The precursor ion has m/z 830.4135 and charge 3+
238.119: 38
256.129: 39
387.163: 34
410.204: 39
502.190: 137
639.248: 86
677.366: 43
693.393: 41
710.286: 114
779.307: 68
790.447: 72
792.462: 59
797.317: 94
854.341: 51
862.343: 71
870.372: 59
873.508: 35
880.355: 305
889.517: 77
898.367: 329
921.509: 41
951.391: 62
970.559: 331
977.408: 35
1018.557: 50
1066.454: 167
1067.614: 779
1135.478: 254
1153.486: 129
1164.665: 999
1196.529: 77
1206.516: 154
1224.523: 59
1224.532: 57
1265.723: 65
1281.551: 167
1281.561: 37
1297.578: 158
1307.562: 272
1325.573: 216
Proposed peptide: RDDDHASTPASATPPPSINALVEK
Conf.: 99%
Matched intensity: 85% | Cleavages seen: 13 of 23
Labelled peaks: 238.12 -> int. PAS-H2O, 256.13 -> int. PAS, 387.16 -> b3, 502.19 -> b4, 639.25 -> b5, 710.29 -> b6, 779.31 -> b7-H2O, 797.32 -> b7, 870.37 -> a8, 873.51 -> y8, 880.36 -> b8-H2O, 898.37 -> b8, 970.56 -> y9, 977.41 -> b9-H2O, 1066.45 -> b10, 1067.61 -> y10, 1135.48 -> b11-H2O, 1153.49 -> b11, 1164.67 -> y11, 1196.53 -> a12, 1206.52 -> b12-H2O, 1224.52 -> b12, 1265.72 -> y12, 1297.58 -> a13, 1307.56 -> b13-H2O, 1325.57 -> b13

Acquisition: The study covers Spodoptera frugiperda and Trichoplusia ni. The sample: strain: High Five; material: cells; extract: tryptic peptides, high pH reversed-phase prefractionated; method: MaxQuant Andromeda peak list, HCD FTMS. Enzymatic digestion was performed using trypsin. Fragments with a clear isotope pattern were recalculated as singly charged ions.